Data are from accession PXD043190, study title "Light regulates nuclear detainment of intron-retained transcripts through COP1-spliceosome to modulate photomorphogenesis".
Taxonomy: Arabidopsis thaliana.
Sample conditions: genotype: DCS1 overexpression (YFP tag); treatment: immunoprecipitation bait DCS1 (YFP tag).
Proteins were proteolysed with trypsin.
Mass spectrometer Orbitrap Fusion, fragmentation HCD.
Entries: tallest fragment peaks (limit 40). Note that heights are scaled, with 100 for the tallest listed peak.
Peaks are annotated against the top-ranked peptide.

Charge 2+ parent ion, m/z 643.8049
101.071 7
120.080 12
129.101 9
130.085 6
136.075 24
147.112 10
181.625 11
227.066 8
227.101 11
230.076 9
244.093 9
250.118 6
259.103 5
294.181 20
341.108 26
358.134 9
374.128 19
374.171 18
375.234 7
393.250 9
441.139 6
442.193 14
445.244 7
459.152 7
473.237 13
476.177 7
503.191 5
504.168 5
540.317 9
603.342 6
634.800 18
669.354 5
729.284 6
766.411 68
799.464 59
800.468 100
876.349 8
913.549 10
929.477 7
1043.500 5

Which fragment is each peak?
101.071	a1
120.080	immonium F
129.101	y1-H2O
130.085	y1-NH3
136.075	immonium Y
147.112	y1
227.066	b2-NH3
227.101	internal PE
230.076	internal DN
244.093	b2
294.181	y2
341.108	b3-NH3
358.134	b3
374.171	internal PEF
393.250	y3
473.237	internal PEFV
503.191	b4-H2O
504.168	b4-NH3
540.317	y4
634.800	prec-H2O^2
669.354	y5
729.284	b6-H2O
766.411	y6
876.349	b7-H2O
929.477	y7

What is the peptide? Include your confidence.
- QDNYPEFVFK - 0.99